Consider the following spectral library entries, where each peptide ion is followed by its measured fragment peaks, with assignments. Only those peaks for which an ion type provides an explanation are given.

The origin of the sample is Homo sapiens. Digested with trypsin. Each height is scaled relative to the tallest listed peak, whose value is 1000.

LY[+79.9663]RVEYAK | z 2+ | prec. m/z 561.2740
* 329.130 ... 13 a2
* 381.212 ... 18 y3
* 488.223 ... 10 b7^2+
* 513.227 ... 14 b3
* 552.268 ... 19 p-H2O^2+
* 552.758 ... 12 p-NH3^2+
* 741.333 ... 157 b5
* 876.400 ... 54 a6
* 904.395 ... 116 b6
* 947.439 ... 66 a7
* 975.435 ... 161 b7
* 1121.540 ... 1000 p
Reliability: near certain, 99%

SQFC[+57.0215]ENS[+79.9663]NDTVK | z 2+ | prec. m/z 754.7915
* 347.228 ... 86 y3
* 363.166 ... 148 b3
* 573.706 ... 86 y9^2+
* 576.300 ... 110 y5
* 598.256 ... 136 y10-H3PO4^2+
* 652.246 ... 72 b5
* 711.270 ... 62 y11^2+
* 743.298 ... 130 y6
* 759.368 ... 99 y7-H3PO4
* 857.336 ... 144 y7
* 968.357 ... 50 y8-H2O
* 986.380 ... 284 y8
* 1048.441 ... 86 y9-H3PO4
* 1128.391 ... 112 y9-H2O
* 1146.408 ... 407 y9
* 1162.339 ... 54 b9
* 1195.497 ... 122 y10-H3PO4
* 1293.481 ... 1000 y10
* 1508.569 ... 986 p
Reliability: near certain, 99%

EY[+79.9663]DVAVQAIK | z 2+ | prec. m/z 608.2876
* 345.082 ... 36 a2
* 355.070 ... 50 b2-H2O
* 370.208 ... 39 internal-AVQA
* 373.077 ... 35 b2
* 442.268 ... 49 y4-NH3
* 459.298 ... 100 y4
* 470.097 ... 219 b3-H2O
* 488.105 ... 235 b3
* 558.362 ... 77 y5
* 569.168 ... 125 b4-H2O
* 587.172 ... 21 b4
* 629.399 ... 549 y6
* 640.203 ... 28 b5-H2O
* 658.215 ... 36 b5
* 728.470 ... 61 y7
* 757.291 ... 22 b6
* 843.491 ... 182 y8
* 867.321 ... 34 b7-H2O
* 1215.562 ... 1000 p
Reliability: near certain, 99%